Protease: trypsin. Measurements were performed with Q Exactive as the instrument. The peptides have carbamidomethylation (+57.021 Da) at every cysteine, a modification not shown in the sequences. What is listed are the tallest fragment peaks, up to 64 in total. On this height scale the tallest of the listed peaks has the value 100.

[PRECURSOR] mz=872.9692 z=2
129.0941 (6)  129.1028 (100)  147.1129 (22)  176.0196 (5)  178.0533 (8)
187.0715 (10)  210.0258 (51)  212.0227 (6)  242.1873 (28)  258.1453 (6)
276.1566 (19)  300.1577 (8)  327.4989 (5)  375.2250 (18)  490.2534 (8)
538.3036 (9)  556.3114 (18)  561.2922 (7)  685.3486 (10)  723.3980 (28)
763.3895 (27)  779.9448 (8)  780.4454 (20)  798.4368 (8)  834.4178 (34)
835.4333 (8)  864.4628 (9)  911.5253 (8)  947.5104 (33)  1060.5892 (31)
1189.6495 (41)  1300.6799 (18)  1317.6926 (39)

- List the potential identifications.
  * GELKQELLATTADVEK, 99%

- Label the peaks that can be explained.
  y1 = 147.1129; y2 = 276.1566; y3 = 375.2250; y4 = 490.2534; y5 = 561.2922; y7 = 763.3895; y8 = 834.4178; y9 = 947.5104; y10 = 1060.5892; y11 = 1189.6495; y12 = 1317.6926; y13(2+) = 723.3980; y14(2+) = 779.9448; b2 = 187.0715; b3 = 300.1577; b5 = 556.3114; b6 = 685.3486; b7 = 798.4368; b8 = 911.5253; y1-18 = 129.1028; y2-18 = 258.1453; y12-17 = 1300.6799; b5-18 = 538.3036; precursor-17(2+) = 864.4628; internal-LK = 242.1873

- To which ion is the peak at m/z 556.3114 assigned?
  mz=556.3114; ion=b5; description=the first 5 residues (GELKQ), charge 1+

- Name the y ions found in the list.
  y1, y2, y3, y4, y5, y7, y8, y9, y10, y11, y12, y13 and y14.

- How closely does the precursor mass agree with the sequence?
  Error -0.9 ppm vs. calculated m/z 872.9700.

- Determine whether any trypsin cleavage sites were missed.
  After K4; 1 in total.